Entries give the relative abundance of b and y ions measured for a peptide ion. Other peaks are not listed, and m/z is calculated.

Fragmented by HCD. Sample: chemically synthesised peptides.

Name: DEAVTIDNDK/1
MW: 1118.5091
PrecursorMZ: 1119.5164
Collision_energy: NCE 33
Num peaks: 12
147.113 90 y1
245.077 390 b2
262.140 120 y2
316.114 999 b3
376.183 460 y3
415.182 370 b4
491.210 789 y4
516.230 430 b5
604.294 380 y5
705.341 649 y6
804.410 210 y7
875.447 150 y8

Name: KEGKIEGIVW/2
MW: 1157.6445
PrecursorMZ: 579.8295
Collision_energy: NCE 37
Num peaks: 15
205.097 999 y1
258.145 60 b2
304.166 370 y2
315.166 70 b3
343.198 10 b6²⁺
371.708 30 b7²⁺
428.250 160 b8²⁺
443.261 260 b4
477.785 20 b9²⁺
556.345 130 b5
685.388 130 b6
742.409 210 b7
855.493 549 b8
901.514 20 y8
954.562 200 b9

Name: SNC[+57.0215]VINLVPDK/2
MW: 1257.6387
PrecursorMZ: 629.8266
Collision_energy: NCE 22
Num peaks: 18
147.113 20 y1
202.082 100 b2
262.140 20 y2
359.193 999 y3
362.113 130 b3
458.261 200 y4
461.181 100 b4
529.289 130 y9²⁺
571.345 30 y5
574.265 60 b5
586.311 20 y10²⁺
685.388 180 y6
688.308 20 b6
798.472 320 y7
801.392 130 b7
897.540 170 y8
900.461 320 b8
1057.571 160 y9

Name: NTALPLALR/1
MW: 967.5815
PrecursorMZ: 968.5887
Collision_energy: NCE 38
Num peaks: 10
175.119 609 y1
216.098 999 b2
287.135 569 b3
288.203 120 y2
359.240 100 y3
400.219 140 b4
497.272 70 b5
569.377 250 y5
682.461 60 y6
753.498 80 y7

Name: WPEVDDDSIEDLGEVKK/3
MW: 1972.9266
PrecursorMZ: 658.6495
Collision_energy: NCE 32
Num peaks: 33
147.113 230 y1
275.208 280 y2
284.139 30 b2
337.216 130 y6²⁺
374.276 260 y3
394.729 50 y7²⁺
413.182 70 b3
459.251 90 y8²⁺
503.319 30 y4
512.250 80 b4
515.793 20 y9²⁺
559.309 40 y10²⁺
560.340 699 y5
616.822 30 y11²⁺
627.277 80 b5
673.424 500 y6
674.336 40 y12²⁺
731.849 140 y13²⁺
742.304 50 b6
781.383 290 y14²⁺
788.451 679 y7
845.905 70 y15²⁺
857.331 190 b7
894.431 629 y16²⁺
917.494 999 y8
944.363 360 b8
1030.578 140 y9
1057.447 90 b9
1117.610 90 y10
1232.637 70 y11
1301.517 110 b11
1347.664 40 y12
1462.691 110 y13

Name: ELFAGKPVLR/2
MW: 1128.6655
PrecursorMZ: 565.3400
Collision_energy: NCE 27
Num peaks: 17
175.119 84 y1
243.134 380 b2
288.203 14 y2
335.224 28 y6²⁺
370.742 155 y7²⁺
390.202 183 b3
444.277 999 y8²⁺
461.239 56 b4
484.324 577 y4
500.819 211 y9²⁺
518.261 28 b5
612.419 98 y5
646.356 14 b6
669.441 577 y6
740.478 492 y7
887.546 366 y8
955.561 14 b9

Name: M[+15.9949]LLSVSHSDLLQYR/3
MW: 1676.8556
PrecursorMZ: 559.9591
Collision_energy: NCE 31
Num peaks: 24
175.119 150 y1
261.127 410 b2
338.182 120 y2
346.708 60 y5²⁺
374.211 290 b3
404.222 40 y6²⁺
461.243 10 b4
466.241 270 y3
493.734 10 b9²⁺
516.267 380 y8²⁺
559.783 589 y9²⁺
579.325 290 y4
609.317 220 y10²⁺
652.833 979 y11²⁺
692.409 300 y5
709.375 999 y12²⁺
765.917 150 y13²⁺
807.436 320 y6
894.468 899 y7
986.461 10 b9
1031.527 150 y8
1118.559 220 y9
1217.627 20 y10
1304.659 20 y11

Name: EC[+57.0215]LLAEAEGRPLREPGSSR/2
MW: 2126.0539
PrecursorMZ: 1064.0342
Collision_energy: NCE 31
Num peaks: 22
175.119 290 y1
262.151 80 y2
290.081 120 b2
403.165 110 b3
503.257 999 y5
606.334 779 y11²⁺
632.300 160 y6
706.374 480 y13²⁺
748.388 60 b13²⁺
787.365 70 b7
812.909 200 b14²⁺
862.956 110 y16²⁺
916.408 90 b8
919.498 140 y17²⁺
933.462 100 b17²⁺
976.978 909 b18²⁺
998.538 280 y9
999.513 430 y18²⁺
1129.531 310 b10
1154.639 60 y10
1495.769 190 b13
1624.811 120 b14

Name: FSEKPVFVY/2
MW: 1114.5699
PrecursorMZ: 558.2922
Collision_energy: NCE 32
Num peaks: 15
182.081 969 y1
235.108 160 b2
281.150 240 y2
344.687 20 b6²⁺
364.150 40 b3
418.221 40 b7²⁺
492.245 110 b4
589.298 30 b5
624.339 60 y5
688.366 380 b6
752.434 30 y6
835.435 999 b7
881.477 70 y7
934.503 200 b8
968.509 60 y8

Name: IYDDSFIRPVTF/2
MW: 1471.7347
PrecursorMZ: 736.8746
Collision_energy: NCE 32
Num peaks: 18
166.086 80 y1
267.134 140 y2
277.155 120 b2
392.182 60 b3
463.255 80 y4
507.209 30 b4
594.241 10 b5
619.356 310 y5
732.440 250 y6
741.309 10 b6
879.509 210 y7
966.541 410 y8
1010.494 100 b8
1081.568 350 y9
1196.595 999 y10
1206.615 70 b10
1307.663 20 b11
1359.658 310 y11

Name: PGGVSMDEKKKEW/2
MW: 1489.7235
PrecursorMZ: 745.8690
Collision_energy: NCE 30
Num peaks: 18
155.081 110 b2
212.103 270 b3
311.171 330 b4
334.140 90 y2
398.203 120 b5
462.235 230 y3
579.303 260 b11²⁺
590.330 200 y4
643.824 999 b12²⁺
668.832 260 y11²⁺
697.343 430 y12²⁺
901.408 90 b9
962.494 120 y7
1029.503 180 b10
1093.535 130 y8
1157.598 170 b11
1180.567 440 y9
1393.678 90 y12

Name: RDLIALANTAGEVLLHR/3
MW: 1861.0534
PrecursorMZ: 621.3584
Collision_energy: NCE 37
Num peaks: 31
175.119 320 y1
269.677 20 y4²⁺
272.135 50 b2
285.174 50 b5²⁺
312.178 200 y2
319.211 20 y5²⁺
341.716 60 b6²⁺
377.235 50 b7²⁺
385.219 70 b3
412.243 40 y7²⁺
425.262 260 y3
447.761 30 y8²⁺
484.780 130 b9²⁺
498.303 240 b4
538.346 390 y4
569.341 809 b5
613.330 10 b12²⁺
637.414 360 y5
682.425 779 b6
753.462 629 b7
766.457 160 y6
823.478 999 y7
867.505 370 b8
894.516 450 y8
968.552 50 b9
995.563 170 y9
1039.589 20 b10
1096.611 30 b11
1109.606 90 y10
1180.643 40 y11
1225.654 70 b12

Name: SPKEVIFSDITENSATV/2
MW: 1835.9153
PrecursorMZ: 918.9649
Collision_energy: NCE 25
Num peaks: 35
118.086 20 y1
185.092 40 b2
219.134 629 y2
290.171 80 y3
313.187 110 b3
377.203 80 y4
442.230 170 b4
491.246 140 y5
502.258 40 b9²⁺
541.298 589 b5
558.800 30 b10²⁺
609.324 70 b11²⁺
620.289 100 y6
654.382 999 b6
673.846 80 b12²⁺
721.336 240 y7
730.867 200 b13²⁺
774.383 470 b14²⁺
801.451 599 b7
809.902 290 b15²⁺
834.420 60 y8
860.425 420 b16²⁺
875.449 30 y16²⁺
888.483 220 b8
949.447 40 y9
1003.509 230 b9
1036.479 90 y10
1116.594 500 b10
1183.548 150 y11
1217.641 210 b11
1296.632 70 y12
1346.684 220 b12
1460.727 130 b13
1547.759 80 b14
1618.796 130 b15